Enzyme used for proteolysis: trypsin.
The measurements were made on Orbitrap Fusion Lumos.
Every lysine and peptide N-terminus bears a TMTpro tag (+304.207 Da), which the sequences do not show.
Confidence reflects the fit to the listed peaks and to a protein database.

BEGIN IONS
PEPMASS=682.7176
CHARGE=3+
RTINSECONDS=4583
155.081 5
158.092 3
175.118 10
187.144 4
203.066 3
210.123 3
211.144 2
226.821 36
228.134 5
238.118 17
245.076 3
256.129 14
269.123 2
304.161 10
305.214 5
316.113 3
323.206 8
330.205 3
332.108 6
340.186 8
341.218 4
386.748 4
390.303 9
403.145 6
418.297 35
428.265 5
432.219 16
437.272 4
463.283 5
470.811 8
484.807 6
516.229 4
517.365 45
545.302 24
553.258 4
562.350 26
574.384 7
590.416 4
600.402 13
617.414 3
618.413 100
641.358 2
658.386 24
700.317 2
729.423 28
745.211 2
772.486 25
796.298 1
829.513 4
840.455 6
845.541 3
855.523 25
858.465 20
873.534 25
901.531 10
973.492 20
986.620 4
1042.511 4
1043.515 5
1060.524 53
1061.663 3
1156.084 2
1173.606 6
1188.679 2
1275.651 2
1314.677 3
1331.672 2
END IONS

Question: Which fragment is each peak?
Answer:
internal PG 155.081
y1-NH3 158.092
y1 175.118
internal SD 203.066
internal TPG-H2O 238.118
internal DE 245.076
internal TPG 256.129
y2 304.161
tag ion 305.214
internal DEA 316.113
internal SDE 332.108
a1 390.303
internal SDEA 403.145
b1 418.297
y3 432.219
b2 517.365
y4 545.302
a3 590.416
b3-H2O 600.402
b3 618.413
y5-NH3 641.358
y5 658.386
y6 729.423
b5 772.486
y7-H2O 840.455
a6 845.541
b6-H2O 855.523
y7 858.465
b6 873.534
y8 973.492
b7 986.620
y9-H2O 1042.511
y9 1060.524
y10 1173.606
b9 1188.679
y12 1331.672

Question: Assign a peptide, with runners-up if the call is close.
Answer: IVTPGTISDEALLQER
Assignment confidence: 99%

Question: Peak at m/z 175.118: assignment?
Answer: m/z 175.118 is identified as y1, representing the last residue (R), charge 1+.

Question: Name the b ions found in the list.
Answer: b1, b2, b3, b5, b6, b7 and b9.

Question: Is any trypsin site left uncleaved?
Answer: No.

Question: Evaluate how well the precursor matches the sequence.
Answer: Expected m/z 682.7183; deviation -1.0 ppm.